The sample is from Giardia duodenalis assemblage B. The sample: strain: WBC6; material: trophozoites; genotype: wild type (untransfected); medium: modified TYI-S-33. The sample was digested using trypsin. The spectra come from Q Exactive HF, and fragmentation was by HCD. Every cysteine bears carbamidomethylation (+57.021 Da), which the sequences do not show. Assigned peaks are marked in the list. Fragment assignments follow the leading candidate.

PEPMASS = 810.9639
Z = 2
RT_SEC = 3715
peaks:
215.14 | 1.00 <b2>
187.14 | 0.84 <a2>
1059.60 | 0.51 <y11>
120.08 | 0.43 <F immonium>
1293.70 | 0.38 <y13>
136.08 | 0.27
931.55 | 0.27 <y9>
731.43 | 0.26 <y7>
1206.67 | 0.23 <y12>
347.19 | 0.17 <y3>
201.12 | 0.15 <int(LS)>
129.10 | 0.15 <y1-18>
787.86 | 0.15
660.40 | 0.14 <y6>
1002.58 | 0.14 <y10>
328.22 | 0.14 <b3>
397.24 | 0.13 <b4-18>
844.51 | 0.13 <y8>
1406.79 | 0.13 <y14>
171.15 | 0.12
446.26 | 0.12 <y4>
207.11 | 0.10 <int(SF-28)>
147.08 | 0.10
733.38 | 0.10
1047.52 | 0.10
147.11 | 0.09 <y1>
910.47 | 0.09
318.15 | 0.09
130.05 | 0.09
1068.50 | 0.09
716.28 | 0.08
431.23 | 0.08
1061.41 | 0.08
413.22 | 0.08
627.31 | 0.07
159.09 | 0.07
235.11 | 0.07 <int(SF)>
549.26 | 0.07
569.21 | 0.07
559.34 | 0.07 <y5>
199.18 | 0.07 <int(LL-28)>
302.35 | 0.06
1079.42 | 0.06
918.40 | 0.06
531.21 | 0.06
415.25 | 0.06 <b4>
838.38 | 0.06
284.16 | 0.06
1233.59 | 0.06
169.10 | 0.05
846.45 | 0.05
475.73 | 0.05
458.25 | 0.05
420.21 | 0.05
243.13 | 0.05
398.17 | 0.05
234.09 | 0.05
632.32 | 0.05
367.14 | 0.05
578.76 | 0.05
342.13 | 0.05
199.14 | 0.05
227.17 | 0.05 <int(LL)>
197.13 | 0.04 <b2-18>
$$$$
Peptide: TLLSFGASIATLVAEK (confident)
Modified residues: none
Molecular formula: C74H125N17O23
Theoretical neutral mass: 1619.9134 Da
Error: -0.1 ppm
Share of listed intensity explained: 68%
Backbone bonds with an ion: 13 of 15
Neutral mass: 1619.913 Da
Residues the ladder does not order: T1-L2, A14-E15